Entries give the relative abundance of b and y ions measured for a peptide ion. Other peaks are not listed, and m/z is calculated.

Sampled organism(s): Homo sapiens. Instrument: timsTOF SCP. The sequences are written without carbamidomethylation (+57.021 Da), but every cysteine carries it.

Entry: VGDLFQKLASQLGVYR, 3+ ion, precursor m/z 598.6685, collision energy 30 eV
272.1241|57 "b3"
304.1818|46 "y5++"
338.1823|59 "y2"
368.2110|73 "y6++"
385.2082|43 "b4"
437.2507|52 "y3"
451.2607|77 "b8++"
486.7793|63 "b9++"
494.2722|100 "y4"
532.2766|42 "b5"
567.8351|57 "y10++"
607.3562|70 "y5"
631.8644|53 "y11++"
660.3351|37 "b6"
735.4148|55 "y6"
761.9407|17 "y13++"
788.4301|41 "b7"
819.4541|69 "y14++"
822.4468|39 "y7"
847.9648|47 "y15++"
893.4839|40 "y8"
901.5142|40 "b8"
1006.5680|37 "y9"
1059.5834|25 "b10"

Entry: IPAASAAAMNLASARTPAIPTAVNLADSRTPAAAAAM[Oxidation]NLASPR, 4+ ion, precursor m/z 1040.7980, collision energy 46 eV
272.1717|91 "y2"
353.2183|88 "b4"
511.2875|60 "b6"
543.3250|93 "y5"
582.3246|88 "b7"
653.3617|84 "b8"
800.9149|93 "y16++"
1011.5292|100 "b11"

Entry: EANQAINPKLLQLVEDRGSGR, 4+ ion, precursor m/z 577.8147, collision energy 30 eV
266.6512|60 "y5++"
315.1299|27 "b3"
324.1646|58 "y6++"
376.1939|30 "y4"
388.6859|45 "y7++"
438.2201|51 "y8++"
443.1885|41 "b4"
494.7621|57 "y9++"
514.2256|30 "b5"
532.2950|26 "y5"
540.2958|34 "b10++"
558.7914|100 "y10++"
615.3335|29 "y11++"
627.3097|35 "b6"
647.3220|20 "y6"
671.8755|65 "y12++"
735.9230|37 "y13++"
741.3526|20 "b7"
784.4493|73 "y14++"
841.4708|22 "y15++"
875.4330|25 "y8"
898.0129|22 "y16++"

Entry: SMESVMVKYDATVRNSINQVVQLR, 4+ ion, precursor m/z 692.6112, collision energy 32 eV
288.2030|32 "y2"
348.1224|31 "b3"
416.2616|5 "y3"
435.1544|32 "b4"
515.3300|100 "y4"
528.2487|13 "b9++"
614.3984|42 "y5"
663.8837|41 "y11++"
665.2633|11 "b6"
742.4570|22 "y6"
799.3893|15 "b14++"
799.4603|31 "y14++"
856.4999|9 "y7"
856.9738|27 "y15++"

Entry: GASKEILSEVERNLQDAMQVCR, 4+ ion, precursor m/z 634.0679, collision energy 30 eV
335.1496|20 "y2"
344.1928|27 "b4"
347.1622|34 "y5++"
393.7214|30 "b8++"
434.2180|100 "y3"
473.2354|26 "b5"
504.2235|30 "y8++"
507.7769|29 "b10++"
562.2766|65 "y4"
586.3195|41 "b6"
693.3171|57 "y5"
699.4036|24 "b7"
707.3702|41 "b13++"
760.3588|36 "y12++"
763.9123|25 "b14++"
764.3542|28 "y6"
786.4356|12 "b8"
809.8931|28 "y13++"
827.9416|33 "b15++"
874.4144|53 "y14++"
879.3812|16 "y7"
885.4550|4 "b16++"
915.4782|19 "b9"
917.9304|31 "y15++"
920.9736|24 "b17++"

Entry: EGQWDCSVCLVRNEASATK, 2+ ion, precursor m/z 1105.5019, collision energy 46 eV
319.1976|63 "y3"
406.2296|100 "y4"
477.2668|40 "y5"
616.2361|79 "b5"
776.2668|61 "b6"

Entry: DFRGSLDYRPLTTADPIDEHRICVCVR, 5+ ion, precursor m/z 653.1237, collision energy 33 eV
263.1026|45 "b2"
338.6743|29 "b6++"
419.2037|15 "b3"
434.2180|21 "y3"
481.7548|32 "y7++"
533.2864|18 "y4"
550.2842|100 "y8++"
555.7700|39 "b9++"
563.2573|39 "b5"
604.2964|28 "b10++"
614.8055|41 "y9++"
660.8384|47 "b11++"
672.3190|66 "y10++"
676.3413|15 "b6"
693.3171|23 "y5"
711.3622|30 "b12++"
728.8610|26 "y11++"
761.8860|23 "b13++"
777.3874|42 "y12++"
791.3682|26 "b7"
797.4046|30 "b14++"
806.4011|20 "y6"
834.9009|33 "y13++"
854.9181|31 "b15++"
870.4194|25 "y14++"
903.4445|22 "b16++"